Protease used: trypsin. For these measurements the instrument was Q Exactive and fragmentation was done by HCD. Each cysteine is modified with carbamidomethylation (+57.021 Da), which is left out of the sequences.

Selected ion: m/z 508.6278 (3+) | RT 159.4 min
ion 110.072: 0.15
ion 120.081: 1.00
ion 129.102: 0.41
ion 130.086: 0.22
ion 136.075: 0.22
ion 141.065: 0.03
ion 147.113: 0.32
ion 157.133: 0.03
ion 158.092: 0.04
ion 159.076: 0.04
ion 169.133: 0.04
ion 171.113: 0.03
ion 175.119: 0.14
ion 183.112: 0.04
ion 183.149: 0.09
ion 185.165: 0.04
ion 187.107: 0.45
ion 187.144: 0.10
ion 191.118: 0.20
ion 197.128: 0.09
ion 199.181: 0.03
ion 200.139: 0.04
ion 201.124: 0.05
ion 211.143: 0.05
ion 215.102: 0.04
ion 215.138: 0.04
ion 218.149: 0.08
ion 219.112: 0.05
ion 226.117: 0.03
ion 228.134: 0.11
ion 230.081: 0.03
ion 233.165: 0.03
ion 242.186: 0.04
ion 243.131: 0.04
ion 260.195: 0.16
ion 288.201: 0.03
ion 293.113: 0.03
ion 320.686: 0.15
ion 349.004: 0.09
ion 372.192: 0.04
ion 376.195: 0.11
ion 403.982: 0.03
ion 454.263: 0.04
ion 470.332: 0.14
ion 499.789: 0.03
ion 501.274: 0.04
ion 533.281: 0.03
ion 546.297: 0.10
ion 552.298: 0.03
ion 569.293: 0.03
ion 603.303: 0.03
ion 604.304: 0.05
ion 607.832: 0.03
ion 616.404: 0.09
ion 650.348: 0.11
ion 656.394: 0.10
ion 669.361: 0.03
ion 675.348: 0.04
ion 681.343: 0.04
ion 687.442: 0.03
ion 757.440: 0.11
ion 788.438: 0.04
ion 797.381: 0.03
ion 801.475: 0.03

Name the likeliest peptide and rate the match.
VPLKDDVTGEPLIK (confidence 99%)

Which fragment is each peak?
129.102 -> y1-H2O, 130.086 -> y1-NH3, 147.113 -> y1, 169.133 -> a2, 187.144 -> y3^2, 197.128 -> b2, 211.143 -> b4-NH3^2, 242.186 -> y2-H2O, 260.195 -> y2, 454.263 -> internal-PLKD, 470.332 -> y4, 569.293 -> internal-PLKDD, 607.832 -> y11^2, 650.348 -> b6-H2O, 656.394 -> y6, 757.440 -> y7